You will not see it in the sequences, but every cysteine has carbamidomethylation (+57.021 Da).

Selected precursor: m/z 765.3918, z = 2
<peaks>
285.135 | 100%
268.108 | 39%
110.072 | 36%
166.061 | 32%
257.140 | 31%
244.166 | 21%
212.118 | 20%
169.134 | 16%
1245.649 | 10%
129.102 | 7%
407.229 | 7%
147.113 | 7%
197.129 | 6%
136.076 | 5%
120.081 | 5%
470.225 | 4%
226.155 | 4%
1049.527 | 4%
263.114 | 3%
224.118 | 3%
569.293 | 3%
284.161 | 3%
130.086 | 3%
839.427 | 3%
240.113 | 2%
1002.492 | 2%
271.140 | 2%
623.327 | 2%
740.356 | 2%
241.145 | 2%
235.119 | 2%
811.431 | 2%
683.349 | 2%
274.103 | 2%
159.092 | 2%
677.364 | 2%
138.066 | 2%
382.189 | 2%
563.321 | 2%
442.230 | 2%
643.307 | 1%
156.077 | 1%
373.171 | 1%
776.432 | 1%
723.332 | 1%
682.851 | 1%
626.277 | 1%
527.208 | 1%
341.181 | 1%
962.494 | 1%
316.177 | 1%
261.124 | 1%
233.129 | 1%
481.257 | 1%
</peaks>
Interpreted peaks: {"imm H": 110.072, "imm F": 120.081, "y1-H2O": 129.102, "y1-NH3": 130.086, "imm Y": 136.076, "y1": 147.113, "internal PV-CO": 169.134, "internal PV": 197.129, "y2-H2O": 226.155, "internal YP-CO": 233.129, "internal HP": 235.119, "y2": 244.166, "a2": 257.140, "internal YP": 261.124, "internal VNG": 271.140, "internal SGE": 274.103, "internal PVS": 284.161, "b2": 285.135, "internal PVSG": 341.181, "internal VSGE": 373.171, "b3": 382.189, "y3": 407.229, "internal PVSGE": 470.225, "b4": 481.257, "y5": 563.321, "internal PVSGEV": 569.293, "y12²⁺": 623.327, "y6": 677.364, "y13-H2O²⁺": 682.851, "y13-NH3²⁺": 683.349, "y7": 776.432, "y9": 962.494, "y10": 1049.527, "y12": 1245.649}
Ranking:
- FHPVSGEVNGVYPK: very high, 99%
Modified residues: none; Molecular formula: C71H104N18O20; Calculated monoisotopic mass: 1528.7674 Da; Bonds covered: 10 of 13

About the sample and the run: The peptides come from proteins digested with trypsin. Spectra from Q Exactive, fragmentation method HCD.